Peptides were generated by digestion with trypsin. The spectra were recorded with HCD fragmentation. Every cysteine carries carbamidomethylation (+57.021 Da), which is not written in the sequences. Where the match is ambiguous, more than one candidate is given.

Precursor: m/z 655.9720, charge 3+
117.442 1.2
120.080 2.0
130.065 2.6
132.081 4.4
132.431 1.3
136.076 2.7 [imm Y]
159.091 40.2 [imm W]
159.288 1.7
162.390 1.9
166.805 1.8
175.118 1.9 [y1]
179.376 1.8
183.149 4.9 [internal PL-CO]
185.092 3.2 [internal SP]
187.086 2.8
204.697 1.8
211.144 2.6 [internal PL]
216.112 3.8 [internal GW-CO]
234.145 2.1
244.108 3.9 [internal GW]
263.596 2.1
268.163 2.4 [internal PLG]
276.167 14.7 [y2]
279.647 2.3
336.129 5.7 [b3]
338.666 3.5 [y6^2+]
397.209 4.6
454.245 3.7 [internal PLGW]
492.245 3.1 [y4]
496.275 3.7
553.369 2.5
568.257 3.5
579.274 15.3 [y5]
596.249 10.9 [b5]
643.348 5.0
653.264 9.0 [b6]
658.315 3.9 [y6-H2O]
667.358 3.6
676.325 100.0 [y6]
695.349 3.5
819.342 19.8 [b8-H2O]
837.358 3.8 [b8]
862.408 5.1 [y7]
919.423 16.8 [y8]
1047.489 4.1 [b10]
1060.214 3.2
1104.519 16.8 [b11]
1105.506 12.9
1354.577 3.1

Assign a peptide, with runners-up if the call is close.
(-17.03)-QHSPYGPSPLGWPSSETR
Confidence: very strong

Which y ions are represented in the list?
y1, y2, y4, y5, y6, y7 and y8.